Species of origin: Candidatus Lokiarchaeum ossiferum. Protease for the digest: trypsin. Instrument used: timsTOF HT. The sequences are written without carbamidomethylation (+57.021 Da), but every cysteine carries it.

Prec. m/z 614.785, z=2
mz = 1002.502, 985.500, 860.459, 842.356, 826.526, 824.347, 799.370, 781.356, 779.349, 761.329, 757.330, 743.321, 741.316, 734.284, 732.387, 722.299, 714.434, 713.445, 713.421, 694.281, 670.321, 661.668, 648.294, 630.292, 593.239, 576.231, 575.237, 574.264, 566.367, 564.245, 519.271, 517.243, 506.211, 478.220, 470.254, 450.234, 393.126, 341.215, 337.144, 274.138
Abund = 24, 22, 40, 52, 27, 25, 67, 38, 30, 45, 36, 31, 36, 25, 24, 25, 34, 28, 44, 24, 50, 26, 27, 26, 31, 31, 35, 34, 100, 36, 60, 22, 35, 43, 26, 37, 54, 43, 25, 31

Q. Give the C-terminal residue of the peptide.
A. Residue: phenylalanine (F).

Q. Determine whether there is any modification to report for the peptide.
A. No, none to report.

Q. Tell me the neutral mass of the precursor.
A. The neutral mass is 1227.555 Da, from (m/z − 1.00728) × 2.

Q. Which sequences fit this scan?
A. SVSLTCMINGF
Chance of being right: 99%

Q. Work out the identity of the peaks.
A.
y3+	337.144
y4+	450.234
y6+	741.316
y7+	842.356
b3+	274.138
b6+	648.294
b7+	779.349
y5-NH3+	564.245
y7-H2O+	824.347
b5-H2O+	470.254
b6-H2O+	630.292
b7-H2O+	761.329
int TCM	393.126
int LTCM	506.211

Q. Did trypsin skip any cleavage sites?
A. No missed sites.

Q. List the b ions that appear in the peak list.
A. b3, b6 and b7.